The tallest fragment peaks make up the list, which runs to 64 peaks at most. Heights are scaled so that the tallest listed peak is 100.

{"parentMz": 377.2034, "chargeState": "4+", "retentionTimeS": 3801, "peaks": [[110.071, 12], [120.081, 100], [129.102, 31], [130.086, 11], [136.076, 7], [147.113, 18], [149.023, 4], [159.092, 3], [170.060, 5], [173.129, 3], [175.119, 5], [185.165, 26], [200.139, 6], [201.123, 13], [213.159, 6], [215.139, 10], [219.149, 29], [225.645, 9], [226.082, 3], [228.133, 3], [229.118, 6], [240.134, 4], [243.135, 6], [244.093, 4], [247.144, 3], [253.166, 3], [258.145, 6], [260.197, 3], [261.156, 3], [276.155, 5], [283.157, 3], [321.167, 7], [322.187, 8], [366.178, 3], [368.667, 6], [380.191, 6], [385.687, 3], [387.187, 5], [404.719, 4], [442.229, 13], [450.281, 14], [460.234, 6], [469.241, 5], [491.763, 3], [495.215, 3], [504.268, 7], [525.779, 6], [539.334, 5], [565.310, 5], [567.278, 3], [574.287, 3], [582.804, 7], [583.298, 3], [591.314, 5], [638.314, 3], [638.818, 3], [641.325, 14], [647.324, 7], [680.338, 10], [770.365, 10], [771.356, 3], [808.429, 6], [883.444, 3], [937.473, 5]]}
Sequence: LVENLEKDDFRK (near certain)
Modifications: none
Monoisotopic mass: 1504.7886 Da
Species: Arabidopsis thaliana
Observed mass: 1504.784 Da
Order taken from the database: L1-V2, F10-R11
Peak identities:
mz,ion
147.113,y1 +K
450.281,y3 +FR
225.645,y3++
565.310,y4 +D
283.157,y4++
680.338,y5 +D
808.429,y6 +K
404.719,y6++
937.473,y7 +E
469.241,y7++
525.779,y8++ +L
582.804,y9++ +N
647.324,y10++ +E
213.159,b2 +LV
129.102,y1-H2O
130.086,y1-NH3
460.234,y7-H2O++
574.287,y9-NH3++
638.314,y10-H2O++
638.818,y10-NH3++
185.165,a2
200.139,internal-NL-CO
201.123,internal-VE-CO
215.139,internal-LE-CO
226.082,internal-EN-H2O
228.133,internal-NL
229.118,internal-VE
240.134,internal-EK-H2O
243.135,internal-LE
244.093,internal-EN
258.145,internal-EK
120.081,imm F

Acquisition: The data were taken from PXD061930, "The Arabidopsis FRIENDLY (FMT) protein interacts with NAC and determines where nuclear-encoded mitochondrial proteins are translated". Sampled organism(s): Arabidopsis thaliana. Sample conditions: material: seedlings; time: 8 days growth, 6 h biotin labelling; medium: liquid medium; extract: streptavidin-purified biotinylated proteins, on-bead trypsin digest. Proteolysis: trypsin. Which instrument? Q Exactive Plus.